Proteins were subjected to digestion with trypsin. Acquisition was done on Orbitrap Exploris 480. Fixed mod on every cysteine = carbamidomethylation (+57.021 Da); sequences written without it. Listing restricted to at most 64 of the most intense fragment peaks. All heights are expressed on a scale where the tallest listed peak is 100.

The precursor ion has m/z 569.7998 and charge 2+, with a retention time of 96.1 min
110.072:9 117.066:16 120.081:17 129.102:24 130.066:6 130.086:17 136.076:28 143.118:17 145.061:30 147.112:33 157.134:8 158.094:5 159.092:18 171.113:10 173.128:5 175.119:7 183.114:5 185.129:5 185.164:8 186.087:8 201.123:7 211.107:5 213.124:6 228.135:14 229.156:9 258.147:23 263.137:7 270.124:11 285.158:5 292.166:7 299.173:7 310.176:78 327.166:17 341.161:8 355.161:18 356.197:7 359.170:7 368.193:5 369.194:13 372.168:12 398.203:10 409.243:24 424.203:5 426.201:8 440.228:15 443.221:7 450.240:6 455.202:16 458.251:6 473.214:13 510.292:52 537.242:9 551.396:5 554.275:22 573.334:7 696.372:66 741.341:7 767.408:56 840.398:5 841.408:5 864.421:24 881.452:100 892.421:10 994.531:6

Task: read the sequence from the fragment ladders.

Charge 2+ and m/z 569.7998 put the neutral mass of the precursor at 1137.585 Da.

From a start of water plus a proton (19.018), the y ions read from the C-terminal end:
y1 147.112: +128.094 = K
y2 310.176: +163.064 = Y
y3 409.243: +99.067 = V
y4 510.292: +101.049 = T
y5 696.372: +186.080 = W
y6 767.408: +71.036 = A
y7 881.452: +114.044 = N
y8 994.531: +113.079 = L/I
Beyond the last y ion, up to the whole peptide (MH+): 144.06 = a gap (could be G + S, in either order)

b ladder as read from the N-terminus, with a proton (1.007) as the base:
b2 145.061: +144.054 = a gap (could be G + S, in either order)
b3 258.147: +113.086 = L/I
b5 443.221: +185.074 = a gap (could be A + N, or G + Q, in either order)

From these steps alone: <gap 144.054>LNAWTVYK. Each L may be isoleucine.

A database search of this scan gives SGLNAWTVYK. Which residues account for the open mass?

SG weighs 144.053, for the gap of 144.054.
The whole peptide comes to 1137.582 Da, against 1137.585 measured.

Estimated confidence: secure
Peak annotations: 117.066 a2, 129.102 y1-H2O, 130.086 y1-NH3, 136.076 Y immonium, 143.118 internal GL-CO, 145.061 b2, 147.112 y1, 158.094 internal NA-CO, 159.092 W immonium, 171.113 internal GL, 173.128 internal TV-CO, 183.114 internal TV-H2O, 186.087 internal NA, 201.123 internal TV, 228.135 internal LN, 258.147 b3, 263.137 internal VY, 285.158 internal GLN, 292.166 y2-H2O, 299.173 internal LNA, 310.176 y2, 341.161 internal AWT-H2O, 355.161 b4-NH3, 359.170 internal AWT, 372.168 internal NAW, 409.243 y3, 426.201 b5-NH3, 443.221 b5, 473.214 internal NAWT, 510.292 y4, 696.372 y5, 767.408 y6, 864.421 y7-NH3, 881.452 y7, 994.531 y8